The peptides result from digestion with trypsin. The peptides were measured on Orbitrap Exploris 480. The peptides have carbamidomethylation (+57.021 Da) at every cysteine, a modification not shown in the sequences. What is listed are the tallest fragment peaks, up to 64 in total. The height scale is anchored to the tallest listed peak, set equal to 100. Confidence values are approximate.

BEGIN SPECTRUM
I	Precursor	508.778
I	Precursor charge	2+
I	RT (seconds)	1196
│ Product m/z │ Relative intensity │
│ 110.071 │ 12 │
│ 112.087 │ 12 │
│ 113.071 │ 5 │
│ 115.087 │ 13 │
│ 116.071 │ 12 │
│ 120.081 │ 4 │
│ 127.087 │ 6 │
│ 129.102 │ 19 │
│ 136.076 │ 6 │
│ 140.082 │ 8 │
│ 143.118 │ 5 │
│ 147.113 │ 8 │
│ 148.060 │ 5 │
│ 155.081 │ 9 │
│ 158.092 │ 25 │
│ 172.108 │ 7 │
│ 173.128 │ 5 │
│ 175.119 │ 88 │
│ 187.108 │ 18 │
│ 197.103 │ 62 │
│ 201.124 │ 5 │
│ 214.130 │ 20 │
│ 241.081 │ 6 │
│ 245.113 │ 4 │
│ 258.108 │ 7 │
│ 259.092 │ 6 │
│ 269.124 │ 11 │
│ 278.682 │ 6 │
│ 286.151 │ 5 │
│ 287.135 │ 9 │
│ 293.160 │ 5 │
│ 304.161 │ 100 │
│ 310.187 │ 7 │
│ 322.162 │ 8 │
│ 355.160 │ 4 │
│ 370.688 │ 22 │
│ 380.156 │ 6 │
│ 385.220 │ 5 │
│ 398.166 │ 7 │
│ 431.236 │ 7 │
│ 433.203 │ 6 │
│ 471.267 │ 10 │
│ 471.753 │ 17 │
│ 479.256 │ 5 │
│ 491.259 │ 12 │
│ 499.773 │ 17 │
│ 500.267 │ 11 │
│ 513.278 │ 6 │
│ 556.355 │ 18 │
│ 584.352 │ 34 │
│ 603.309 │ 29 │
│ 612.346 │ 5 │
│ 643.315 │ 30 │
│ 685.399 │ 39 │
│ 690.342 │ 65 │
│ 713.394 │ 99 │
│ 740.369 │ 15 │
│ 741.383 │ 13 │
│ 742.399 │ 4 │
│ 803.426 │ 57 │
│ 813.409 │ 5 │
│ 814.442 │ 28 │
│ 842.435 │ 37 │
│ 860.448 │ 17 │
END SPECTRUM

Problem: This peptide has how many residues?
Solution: 9 residues.

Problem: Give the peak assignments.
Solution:
| m/z | ion |
|---|---|
| 175.119 | y(1) |
| 304.161 | y(2) |
| 433.203 | y(3) |
| 603.309 | y(5) |
| 690.342 | y(6) |
| 803.426 | y(7) |
| 214.130 | b(2) |
| 471.267 | b(5) |
| 584.352 | b(6) |
| 713.394 | b(7) |
| 842.435 | b(8) |
| 158.092 | y(1)-NH3 |
| 286.151 | y(2)-H2O |
| 287.135 | y(2)-NH3 |
| 471.753 | y(8)-NH3 2+ |
| 197.103 | b(2)-NH3 |
| 310.187 | b(3)-NH3 |
| 556.355 | a(6) |
| 685.399 | a(7) |
| 814.442 | a(8) |
| 499.773 | precursor-H2O 2+ |
| 500.267 | precursor-NH3 2+ |
| 173.128 | internal-LS-CO |
| 201.124 | internal-LS |
| 241.081 | internal-EE-H2O |
| 259.092 | internal-EE |
| 112.087 | R-NH3 immonium |

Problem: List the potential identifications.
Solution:
* GRLSGIEER, almost certain

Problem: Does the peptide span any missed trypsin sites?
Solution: Missed sites: 1, after R2.